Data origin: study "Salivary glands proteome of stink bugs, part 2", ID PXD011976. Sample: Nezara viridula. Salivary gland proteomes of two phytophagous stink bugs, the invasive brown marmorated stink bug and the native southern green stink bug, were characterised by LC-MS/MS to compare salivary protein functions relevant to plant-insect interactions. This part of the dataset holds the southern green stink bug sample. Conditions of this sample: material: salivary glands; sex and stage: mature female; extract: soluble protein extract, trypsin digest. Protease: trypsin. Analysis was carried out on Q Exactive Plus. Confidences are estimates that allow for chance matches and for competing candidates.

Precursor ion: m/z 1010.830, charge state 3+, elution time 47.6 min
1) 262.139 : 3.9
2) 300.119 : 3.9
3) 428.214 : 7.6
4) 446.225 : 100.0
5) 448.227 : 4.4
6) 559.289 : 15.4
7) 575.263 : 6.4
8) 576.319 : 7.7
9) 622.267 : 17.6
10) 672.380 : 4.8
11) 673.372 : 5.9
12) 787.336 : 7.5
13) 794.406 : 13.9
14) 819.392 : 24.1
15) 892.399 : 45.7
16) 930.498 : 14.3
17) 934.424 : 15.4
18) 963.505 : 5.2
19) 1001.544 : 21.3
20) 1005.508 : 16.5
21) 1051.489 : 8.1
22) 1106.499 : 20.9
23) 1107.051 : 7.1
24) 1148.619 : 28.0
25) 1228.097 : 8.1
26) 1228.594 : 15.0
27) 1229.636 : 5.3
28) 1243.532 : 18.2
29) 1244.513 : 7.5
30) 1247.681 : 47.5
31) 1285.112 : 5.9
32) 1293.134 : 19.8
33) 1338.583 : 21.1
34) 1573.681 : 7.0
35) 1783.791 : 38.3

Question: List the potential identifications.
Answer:
#1 KIGYNPASVAFVPISGWHGDN(deam)MLEPSDK (98%)

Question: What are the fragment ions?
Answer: {"y4+": 446.23, "b12+": 1247.68, "y16++": 892.40, "y16+": 1783.79, "b11+": 1148.62, "y7+": 819.39, "b10+": 1001.54, "b24++": 1293.13, "y11+": 1243.53, "y11++": 622.27, "b5-NH3+": 559.29, "y8+": 934.42, "b23++": 1228.59, "b9+": 930.50, "y23++": 1228.10, "b5+": 576.32, "y4-H2O+": 428.21, "y14++": 787.34, "y14+": 1573.68, "y5+": 575.26, "y24++": 1285.11, "b6+": 673.37, "y2+": 262.14, "internal PSD": 300.12}

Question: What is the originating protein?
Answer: Elongation factor 1-alpha (NEZAVI_LOCUS14427, A0A9P0HRN9), residues 180 to 207; number of other genes with the same peptide: 1.

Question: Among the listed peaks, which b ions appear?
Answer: b5, b6, b9, b10, b11, b12, b23 and b24.